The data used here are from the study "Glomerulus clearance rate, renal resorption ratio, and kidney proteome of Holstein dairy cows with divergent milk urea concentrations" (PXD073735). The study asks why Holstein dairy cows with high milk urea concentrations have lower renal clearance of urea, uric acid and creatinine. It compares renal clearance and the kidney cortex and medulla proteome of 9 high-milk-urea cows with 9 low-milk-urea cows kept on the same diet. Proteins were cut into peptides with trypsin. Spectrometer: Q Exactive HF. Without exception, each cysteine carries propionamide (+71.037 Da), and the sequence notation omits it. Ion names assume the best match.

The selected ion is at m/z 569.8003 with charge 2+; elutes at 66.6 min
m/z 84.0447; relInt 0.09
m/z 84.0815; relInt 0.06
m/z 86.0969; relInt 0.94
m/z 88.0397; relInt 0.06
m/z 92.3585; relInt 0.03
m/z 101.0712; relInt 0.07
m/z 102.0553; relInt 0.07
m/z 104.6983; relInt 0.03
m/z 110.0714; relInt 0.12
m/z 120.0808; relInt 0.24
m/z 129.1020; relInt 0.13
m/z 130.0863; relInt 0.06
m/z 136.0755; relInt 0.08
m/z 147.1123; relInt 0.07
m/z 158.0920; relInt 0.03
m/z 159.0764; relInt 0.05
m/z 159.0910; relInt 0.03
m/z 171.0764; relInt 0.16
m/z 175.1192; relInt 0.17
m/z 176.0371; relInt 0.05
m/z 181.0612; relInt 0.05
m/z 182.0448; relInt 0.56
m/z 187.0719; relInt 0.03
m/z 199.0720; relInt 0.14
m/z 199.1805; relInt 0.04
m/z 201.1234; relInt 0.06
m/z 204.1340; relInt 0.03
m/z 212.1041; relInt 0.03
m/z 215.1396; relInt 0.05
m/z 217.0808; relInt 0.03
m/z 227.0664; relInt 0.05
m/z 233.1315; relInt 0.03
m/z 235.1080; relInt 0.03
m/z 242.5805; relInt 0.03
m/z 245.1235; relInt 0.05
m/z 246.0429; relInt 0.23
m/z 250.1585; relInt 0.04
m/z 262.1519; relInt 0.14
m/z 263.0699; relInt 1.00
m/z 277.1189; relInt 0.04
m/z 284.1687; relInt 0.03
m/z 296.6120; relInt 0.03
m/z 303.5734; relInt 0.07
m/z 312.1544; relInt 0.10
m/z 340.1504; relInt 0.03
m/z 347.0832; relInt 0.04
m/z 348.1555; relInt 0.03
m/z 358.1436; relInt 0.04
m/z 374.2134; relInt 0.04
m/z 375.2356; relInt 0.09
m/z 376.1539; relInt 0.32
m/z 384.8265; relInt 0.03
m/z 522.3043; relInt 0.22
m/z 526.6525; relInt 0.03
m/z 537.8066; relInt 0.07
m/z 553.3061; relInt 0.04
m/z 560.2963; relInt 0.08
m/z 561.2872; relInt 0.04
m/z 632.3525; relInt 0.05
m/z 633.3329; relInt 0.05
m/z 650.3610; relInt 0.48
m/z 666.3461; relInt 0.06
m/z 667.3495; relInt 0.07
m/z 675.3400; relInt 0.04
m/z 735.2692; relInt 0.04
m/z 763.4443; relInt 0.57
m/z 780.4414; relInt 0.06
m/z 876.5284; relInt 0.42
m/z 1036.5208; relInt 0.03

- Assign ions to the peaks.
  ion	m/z
immonium Q-17	84.0447
immonium L/I	86.0969
a1	88.0397
immonium Q	101.0712
immonium F	120.0808
y1-17	158.0920
y1	175.1192
b2-64	199.0720
int. IS	201.1234
y2-17	245.1235
y2	262.1519
b2	263.0699
b3-64	312.1544
a3	348.1555
b3-18	358.1436
int. M[Oxidation]IL	374.2134
y3	375.2356
b3	376.1539
y4	522.3043
p-17^2+	561.2872
y5-18	632.3525
y5-17	633.3329
y5	650.3610
y6	763.4443
y7	876.5284

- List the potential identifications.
  DM[Oxidation]ILQFISR
Estimated confidence: very strong, 99%
Not ruled out: nothing close

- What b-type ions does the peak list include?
  b2 and b3.